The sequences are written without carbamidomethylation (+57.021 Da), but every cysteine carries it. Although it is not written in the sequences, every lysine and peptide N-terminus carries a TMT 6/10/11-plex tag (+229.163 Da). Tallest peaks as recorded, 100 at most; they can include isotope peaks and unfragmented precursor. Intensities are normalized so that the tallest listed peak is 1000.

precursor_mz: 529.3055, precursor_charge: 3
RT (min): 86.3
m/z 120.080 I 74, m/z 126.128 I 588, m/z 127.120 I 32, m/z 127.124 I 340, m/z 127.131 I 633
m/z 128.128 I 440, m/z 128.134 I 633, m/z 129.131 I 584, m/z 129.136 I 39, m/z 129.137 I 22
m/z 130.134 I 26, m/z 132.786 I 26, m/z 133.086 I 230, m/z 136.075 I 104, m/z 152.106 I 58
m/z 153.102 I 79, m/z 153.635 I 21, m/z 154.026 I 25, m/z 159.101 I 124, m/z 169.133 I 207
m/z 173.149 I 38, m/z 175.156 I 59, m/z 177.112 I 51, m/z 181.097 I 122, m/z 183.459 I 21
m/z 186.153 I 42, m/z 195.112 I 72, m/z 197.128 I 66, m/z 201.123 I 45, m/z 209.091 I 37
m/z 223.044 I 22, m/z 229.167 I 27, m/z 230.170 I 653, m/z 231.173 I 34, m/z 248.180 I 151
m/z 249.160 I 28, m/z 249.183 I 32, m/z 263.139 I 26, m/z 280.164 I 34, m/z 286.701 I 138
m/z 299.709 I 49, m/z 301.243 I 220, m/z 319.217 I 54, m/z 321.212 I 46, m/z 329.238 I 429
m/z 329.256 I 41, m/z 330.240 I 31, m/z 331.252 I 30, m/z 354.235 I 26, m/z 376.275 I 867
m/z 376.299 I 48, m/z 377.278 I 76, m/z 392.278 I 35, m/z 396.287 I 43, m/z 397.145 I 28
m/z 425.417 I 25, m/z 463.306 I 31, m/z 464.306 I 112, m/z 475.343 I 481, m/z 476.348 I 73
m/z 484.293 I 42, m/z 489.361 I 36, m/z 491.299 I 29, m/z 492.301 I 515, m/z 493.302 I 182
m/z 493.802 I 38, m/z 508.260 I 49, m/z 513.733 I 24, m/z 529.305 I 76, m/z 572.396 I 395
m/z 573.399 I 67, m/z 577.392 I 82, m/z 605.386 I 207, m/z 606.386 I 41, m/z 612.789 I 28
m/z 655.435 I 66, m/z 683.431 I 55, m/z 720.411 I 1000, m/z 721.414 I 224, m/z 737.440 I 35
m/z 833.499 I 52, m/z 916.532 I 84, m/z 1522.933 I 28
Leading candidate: VYLDLT(+79.97)PVK
Confidence in the match: 0.99
Molecular formula: C66[13C]8H123N12[15N]2O21P; Theoretical neutral mass: 1584.8934 Da; Mass error: +0.8 ppm; Bonds covered: 8 of 8; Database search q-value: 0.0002; Protein: Actin filament-associated protein 1-like 2 (AFAP1L2, Q8N4X5); Stretches of unproven order: none
Fragment annotation:
y1+	376.275
y2+	475.343
y3+	572.396
y3++	286.701
b1+	329.238
b2+	492.301
b3+	605.386
b4+	720.411
b5+	833.499
y4-H3PO4+	655.435
b6-H3PO4+	916.532
a1+	301.243
a2+	464.306
a3+	577.392
precursor+++	529.305
internal-PV-CO	169.133
internal-PV	197.128
imm(Y)	136.075
cleaved tag	230.170
tag reporter	126.128
tag reporter	127.120
tag reporter	127.124
tag reporter	127.131
tag reporter	128.128
tag reporter	128.134
tag reporter	129.131
tag reporter	129.136
tag reporter	129.137
tag reporter	130.134
cleaved tag M+1	231.173
b1+ M+1	330.240
y1+ M+1	377.278
y2+ M+1	476.348
b2+ M+1	493.302
y3+ M+1	573.399
b3+ M+1	606.386
b4+ M+1	721.414

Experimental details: The analysed material came from Homo sapiens. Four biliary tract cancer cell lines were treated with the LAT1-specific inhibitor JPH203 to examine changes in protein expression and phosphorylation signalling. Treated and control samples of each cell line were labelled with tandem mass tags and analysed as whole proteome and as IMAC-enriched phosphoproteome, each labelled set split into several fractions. Sample conditions: strain: HuCCT1; material: biliary tract cancer cells; extract: IMAC phosphopeptide enrichment. Proteins were cut into peptides with trypsin. The instrument in this experiment was Q Exactive.